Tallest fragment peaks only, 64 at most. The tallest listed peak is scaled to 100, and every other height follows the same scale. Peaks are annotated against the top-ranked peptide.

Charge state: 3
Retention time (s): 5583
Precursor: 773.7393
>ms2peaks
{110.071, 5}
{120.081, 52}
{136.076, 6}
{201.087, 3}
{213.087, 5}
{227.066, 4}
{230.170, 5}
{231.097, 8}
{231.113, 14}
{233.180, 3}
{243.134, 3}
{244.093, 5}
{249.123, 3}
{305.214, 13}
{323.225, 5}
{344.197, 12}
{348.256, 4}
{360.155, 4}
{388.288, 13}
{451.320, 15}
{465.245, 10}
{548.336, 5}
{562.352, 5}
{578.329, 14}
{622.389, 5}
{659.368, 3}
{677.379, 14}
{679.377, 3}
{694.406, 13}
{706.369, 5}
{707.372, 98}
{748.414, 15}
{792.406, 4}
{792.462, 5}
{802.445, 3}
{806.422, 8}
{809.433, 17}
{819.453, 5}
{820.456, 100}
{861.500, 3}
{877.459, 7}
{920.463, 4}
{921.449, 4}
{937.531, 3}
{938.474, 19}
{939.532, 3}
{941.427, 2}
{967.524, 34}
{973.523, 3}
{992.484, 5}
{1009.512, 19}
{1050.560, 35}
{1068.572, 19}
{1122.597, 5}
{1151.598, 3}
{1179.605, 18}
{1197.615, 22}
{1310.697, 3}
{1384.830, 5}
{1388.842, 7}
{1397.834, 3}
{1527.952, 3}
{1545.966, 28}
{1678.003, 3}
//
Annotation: 120.081 [immonium F], 201.087 [int(AE)], 213.087 [int(TE-H2O)], 231.097 [int(TE)], 231.113 [int(FT-H2O)], 243.134 [int(LE)], 244.093 [y2-H2O], 249.123 [int(FT)], 305.214 [tag ion], 465.245 [b1], 548.336 [int(DK(tmtpro))], 562.352 [int(K(tmtpro)E)], 578.329 [b2], 677.379 [y3-NH3], 679.377 [a3], 694.406 [y3], 707.372 [b3], 748.414 [int(AEDK(tmtpro))], 792.406 [y4-NH3], 792.462 [a4], 802.445 [b4-H2O], 806.422 [int(EDK(tmtpro)E)], 809.433 [y4], 820.456 [b4], 920.463 [y5-H2O], 921.449 [y5-NH3], 938.474 [y5], 939.532 [a5], 967.524 [b5], 992.484 [y6-NH3], 1009.512 [y6], 1050.560 [b6-H2O], 1068.572 [b6], 1122.597 [y7], 1179.605 [b7-H2O], 1197.615 [b7], 1310.697 [b8]
Best match: (tmtpro)-C(cam)LELFTELAEDK(tmtpro)EN
Assignment confidence: 0.99
Molecular formula: C89[13C]14H165N19[15N]4O34S
Calculated mass: 2318.1961 Da
Bond coverage: 11 of 13
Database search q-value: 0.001
Precursor neutral mass: 2318.196 Da
Termini: one end was not made by the enzyme

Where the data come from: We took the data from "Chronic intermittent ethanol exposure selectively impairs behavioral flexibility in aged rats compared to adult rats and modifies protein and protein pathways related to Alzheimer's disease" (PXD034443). Organism: Rattus norvegicus. The sample: material: hippocampus; time: aged (70 weeks old at start); tmt mix: ethanol gavage and water gavage rats; fraction: 23. Proteolytic enzyme: trypsin. The peptides were measured on Q Exactive HF.